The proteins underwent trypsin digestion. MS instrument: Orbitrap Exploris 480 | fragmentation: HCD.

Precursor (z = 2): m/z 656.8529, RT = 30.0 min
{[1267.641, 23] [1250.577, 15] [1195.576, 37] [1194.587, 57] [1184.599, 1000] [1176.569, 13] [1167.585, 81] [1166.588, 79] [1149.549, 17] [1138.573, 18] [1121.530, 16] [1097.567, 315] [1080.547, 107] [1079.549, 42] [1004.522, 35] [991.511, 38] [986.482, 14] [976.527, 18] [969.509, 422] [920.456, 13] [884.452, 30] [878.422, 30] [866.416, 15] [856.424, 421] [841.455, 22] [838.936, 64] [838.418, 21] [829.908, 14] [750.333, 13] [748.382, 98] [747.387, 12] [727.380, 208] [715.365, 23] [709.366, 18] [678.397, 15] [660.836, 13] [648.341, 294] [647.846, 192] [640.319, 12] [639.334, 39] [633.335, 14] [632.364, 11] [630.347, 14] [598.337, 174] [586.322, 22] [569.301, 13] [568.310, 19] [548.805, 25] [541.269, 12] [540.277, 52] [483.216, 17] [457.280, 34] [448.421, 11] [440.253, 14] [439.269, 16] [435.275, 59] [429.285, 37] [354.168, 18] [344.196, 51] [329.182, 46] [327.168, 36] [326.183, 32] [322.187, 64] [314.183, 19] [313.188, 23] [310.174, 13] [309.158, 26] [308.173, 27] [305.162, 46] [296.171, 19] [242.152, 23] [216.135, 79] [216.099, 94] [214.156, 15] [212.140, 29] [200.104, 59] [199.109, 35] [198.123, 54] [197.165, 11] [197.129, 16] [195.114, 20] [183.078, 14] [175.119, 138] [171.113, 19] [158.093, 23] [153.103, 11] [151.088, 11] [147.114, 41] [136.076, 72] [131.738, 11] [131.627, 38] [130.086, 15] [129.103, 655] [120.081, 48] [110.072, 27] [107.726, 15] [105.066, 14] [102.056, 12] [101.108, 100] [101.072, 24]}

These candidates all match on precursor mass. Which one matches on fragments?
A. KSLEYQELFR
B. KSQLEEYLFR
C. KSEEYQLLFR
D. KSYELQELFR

It is B, KSQLEEYLFR.

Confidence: 0.99
Fragment matches:
- 101.07: imm. Q
- 101.11: a1
- 102.06: imm. E
- 120.08: imm. F
- 136.08: imm. Y
- 158.09: y1-NH3
- 175.12: y1
- 198.12: b2-H2O
- 199.11: b2-NH3
- 214.16: int QL-CO
- 216.10: int SQ
- 216.14: b2
- 242.15: int QL
- 305.16: y2-NH3
- 322.19: y2
- 326.18: b3-H2O
- 327.17: b3-NH3
- 329.18: int SQL
- 344.20: b3
- 429.29: a4
- 435.28: y3
- 439.27: b4-H2O
- 440.25: b4-NH3
- 457.28: b4
- 540.28: y8-H2O²⁺
- 568.31: b5-H2O
- 569.30: b5-NH3
- 586.32: b5
- 598.34: y4
- 647.85: precursor-H2O²⁺
- 648.34: precursor-NH3²⁺
- 709.37: y5-H2O
- 715.37: b6
- 727.38: y5
- 838.42: y6-H2O
- 856.42: y6
- 878.42: b7
- 969.51: y7
- 991.51: b8
- 1079.55: y8-H2O
- 1080.55: y8-NH3
- 1097.57: y8
- 1138.57: b9
- 1166.59: y9-H2O
- 1167.59: y9-H2O 13C
- 1184.60: y9